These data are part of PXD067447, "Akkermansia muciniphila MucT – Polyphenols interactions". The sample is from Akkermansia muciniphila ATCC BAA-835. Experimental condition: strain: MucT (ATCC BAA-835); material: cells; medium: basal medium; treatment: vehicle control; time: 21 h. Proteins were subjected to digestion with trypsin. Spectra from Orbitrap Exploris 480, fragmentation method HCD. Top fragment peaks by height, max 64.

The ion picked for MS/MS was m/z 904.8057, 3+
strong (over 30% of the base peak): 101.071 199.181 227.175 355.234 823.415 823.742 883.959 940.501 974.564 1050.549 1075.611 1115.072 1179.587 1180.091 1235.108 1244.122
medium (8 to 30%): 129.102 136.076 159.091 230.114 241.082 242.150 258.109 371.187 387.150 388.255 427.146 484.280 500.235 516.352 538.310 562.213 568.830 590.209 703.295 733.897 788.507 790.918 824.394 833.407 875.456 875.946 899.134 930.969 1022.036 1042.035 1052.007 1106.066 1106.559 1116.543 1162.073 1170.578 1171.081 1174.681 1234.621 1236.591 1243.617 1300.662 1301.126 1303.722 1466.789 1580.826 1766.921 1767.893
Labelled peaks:
ion	m/z
imm(Q)	101.071
y1-H2O	129.102
imm(Y)	136.076
imm(W)	159.091
a2	199.181
b2	227.175
internal QE-CO	230.114
internal LQ	242.150
internal QE	258.109
b3	355.234
internal QEE	387.150
y3	388.255
b4	484.280
internal LQEE	500.235
y4	516.352
y10++	538.310
y13++	733.897
y7	788.507
y14++	790.918
b7	833.407
y15++	883.959
precursor-NH3+++	899.134
y16++	940.501
y9	974.564
y17++	1022.036
y18-NH3++	1042.035
y18++	1050.549
y10	1075.611
y19-H2O++	1106.066
y19-NH3++	1106.559
y19++	1115.072
y20-H2O++	1170.578
y20-NH3++	1171.081
y11	1174.681
y20++	1179.587
y20++ isotope	1180.091
y21-H2O++	1234.621
y21-NH3++	1235.108
y21++	1243.617
y21++ isotope	1244.122
y12	1303.722
y13	1466.789
y14	1580.826
y15	1766.921
Hits:
1) ILQEEGYIWNYEVTGEGSKKQIK: 99%
PTMs: none
Precursor error: +5.4 ppm
Share of listed intensity explained: 81%
Protein match: Small ribosomal subunit protein uS8 (rpsH, B2UQM4)
Protein's organism: Akkermansia muciniphila